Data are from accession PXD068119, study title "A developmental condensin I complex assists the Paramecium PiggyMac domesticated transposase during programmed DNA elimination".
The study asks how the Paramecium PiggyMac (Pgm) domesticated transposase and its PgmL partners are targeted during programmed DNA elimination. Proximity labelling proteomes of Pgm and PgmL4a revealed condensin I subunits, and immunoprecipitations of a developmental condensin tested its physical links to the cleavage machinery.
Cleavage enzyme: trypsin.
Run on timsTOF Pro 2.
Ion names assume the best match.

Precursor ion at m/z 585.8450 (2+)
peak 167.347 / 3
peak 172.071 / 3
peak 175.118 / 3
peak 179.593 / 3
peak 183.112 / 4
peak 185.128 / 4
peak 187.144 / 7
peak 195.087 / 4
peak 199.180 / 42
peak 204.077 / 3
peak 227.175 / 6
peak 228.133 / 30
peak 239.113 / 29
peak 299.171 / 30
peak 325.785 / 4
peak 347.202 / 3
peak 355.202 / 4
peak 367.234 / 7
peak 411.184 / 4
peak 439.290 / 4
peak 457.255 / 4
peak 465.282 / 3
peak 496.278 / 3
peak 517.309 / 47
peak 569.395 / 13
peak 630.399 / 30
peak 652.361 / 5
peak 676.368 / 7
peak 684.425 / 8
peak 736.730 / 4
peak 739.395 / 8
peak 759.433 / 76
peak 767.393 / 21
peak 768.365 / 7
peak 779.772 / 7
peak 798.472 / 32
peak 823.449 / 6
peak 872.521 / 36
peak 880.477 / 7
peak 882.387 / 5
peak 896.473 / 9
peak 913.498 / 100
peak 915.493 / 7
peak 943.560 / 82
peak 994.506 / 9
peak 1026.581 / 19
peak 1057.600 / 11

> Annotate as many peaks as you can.
mz,ion
175.12,y1
185.13,int(AL)
228.13,b2
299.17,b3
347.20,y3
517.31,y5
630.40,y6
759.43,y7
872.52,y8
943.56,y9
1057.60,y10

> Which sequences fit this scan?
- INALELGITAR, probability 99%

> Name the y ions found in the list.
y1, y3, y5, y6, y7, y8, y9 and y10.